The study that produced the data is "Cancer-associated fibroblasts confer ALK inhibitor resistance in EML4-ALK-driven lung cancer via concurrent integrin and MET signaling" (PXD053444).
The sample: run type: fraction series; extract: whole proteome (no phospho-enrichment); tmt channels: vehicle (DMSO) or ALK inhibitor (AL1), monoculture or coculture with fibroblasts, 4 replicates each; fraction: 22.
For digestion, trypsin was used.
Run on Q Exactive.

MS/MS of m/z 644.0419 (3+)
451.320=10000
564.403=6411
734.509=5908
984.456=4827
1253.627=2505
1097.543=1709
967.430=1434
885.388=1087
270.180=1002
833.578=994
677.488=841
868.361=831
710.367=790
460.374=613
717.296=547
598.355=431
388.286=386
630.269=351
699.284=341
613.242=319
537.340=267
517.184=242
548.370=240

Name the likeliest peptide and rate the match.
{"NAGNC[Carbamidomethyl]LSPAVIVGLLK[TMTpro]": "high, 99%"}

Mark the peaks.
270.180 -> IVG internal | 451.320 -> y1 | 517.184 -> b5 | 537.340 -> PAVIVG internal | 564.403 -> y2 | 613.242 -> b6-NH3 | 630.269 -> b6 | 677.488 -> y3 | 699.284 -> b7-H2O | 717.296 -> b7 | 734.509 -> y4 | 833.578 -> y5 | 868.361 -> b9-NH3 | 885.388 -> b9 | 967.430 -> b10-NH3 | 984.456 -> b10 | 1097.543 -> b11 | 1253.627 -> b13